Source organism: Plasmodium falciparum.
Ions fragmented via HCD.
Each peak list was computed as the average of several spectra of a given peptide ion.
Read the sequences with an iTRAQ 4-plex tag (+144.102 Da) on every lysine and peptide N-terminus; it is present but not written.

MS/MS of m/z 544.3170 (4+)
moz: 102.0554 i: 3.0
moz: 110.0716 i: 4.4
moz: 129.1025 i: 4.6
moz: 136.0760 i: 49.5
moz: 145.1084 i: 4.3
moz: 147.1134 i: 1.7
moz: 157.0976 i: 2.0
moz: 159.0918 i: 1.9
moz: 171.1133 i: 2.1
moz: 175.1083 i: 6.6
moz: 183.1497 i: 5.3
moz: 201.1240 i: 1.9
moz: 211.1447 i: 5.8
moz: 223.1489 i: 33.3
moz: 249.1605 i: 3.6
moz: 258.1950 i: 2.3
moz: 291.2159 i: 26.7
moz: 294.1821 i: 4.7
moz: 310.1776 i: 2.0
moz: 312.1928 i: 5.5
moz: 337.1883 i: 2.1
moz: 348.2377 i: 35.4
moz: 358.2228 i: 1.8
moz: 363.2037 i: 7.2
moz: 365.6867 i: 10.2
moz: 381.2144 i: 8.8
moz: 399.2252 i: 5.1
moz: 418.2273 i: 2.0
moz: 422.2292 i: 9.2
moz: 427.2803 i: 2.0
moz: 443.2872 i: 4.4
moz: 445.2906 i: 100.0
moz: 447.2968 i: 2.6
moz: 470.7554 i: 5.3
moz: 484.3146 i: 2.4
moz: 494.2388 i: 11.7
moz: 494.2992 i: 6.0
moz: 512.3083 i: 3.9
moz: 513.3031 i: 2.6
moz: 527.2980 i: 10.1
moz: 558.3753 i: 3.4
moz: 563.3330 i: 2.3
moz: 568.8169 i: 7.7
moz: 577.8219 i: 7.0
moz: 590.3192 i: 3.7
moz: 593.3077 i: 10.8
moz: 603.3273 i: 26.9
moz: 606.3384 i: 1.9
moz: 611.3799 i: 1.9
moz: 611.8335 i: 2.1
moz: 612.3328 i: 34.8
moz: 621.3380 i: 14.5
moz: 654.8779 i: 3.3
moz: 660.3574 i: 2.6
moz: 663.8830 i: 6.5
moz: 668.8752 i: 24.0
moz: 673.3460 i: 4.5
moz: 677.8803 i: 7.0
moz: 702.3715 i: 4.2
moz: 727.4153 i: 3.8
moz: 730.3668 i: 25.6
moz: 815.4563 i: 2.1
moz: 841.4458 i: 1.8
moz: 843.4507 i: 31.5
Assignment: SFDVHIPLTSLVYIPGK
Posterior probability: 99%
Modified residues: only the fixed ones; Formula: C98[13C]6H164N22[15N]2O26; Calculated mass: 2173.2391 Da; Order taken from the database: S1-D3
Assignments: 110.0716 is immonium H, 136.0760 is immonium Y, 145.1084 is tag ion, 183.1497 is int IP-CO, 201.1240 is int SL, 211.1447 is int IP, 223.1489 is y3^2, 291.2159 is y1, 294.1821 is int PLT-H2O, 312.1928 is int PLT, 348.2377 is y2, 365.6867 is b5^2, 399.2252 is int PLTS, 422.2292 is b6^2, 427.2803 is y3-H2O, 445.2906 is y3, 470.7554 is b7^2, 494.2388 is b3, 512.3083 is int PLTSL, 513.3031 is int PLTSL isotope, 527.2980 is b8^2, 558.3753 is y4, 568.8169 is b9-H2O^2, 577.8219 is b9^2, 593.3077 is b4, 611.3799 is int PLTSLV, 612.3328 is b10-H2O^2, 621.3380 is b10^2, 668.8752 is b11-H2O^2, 677.8803 is b11^2, 702.3715 is a5, 727.4153 is b12^2, 730.3668 is b5, 815.4563 is a6, 843.4507 is b6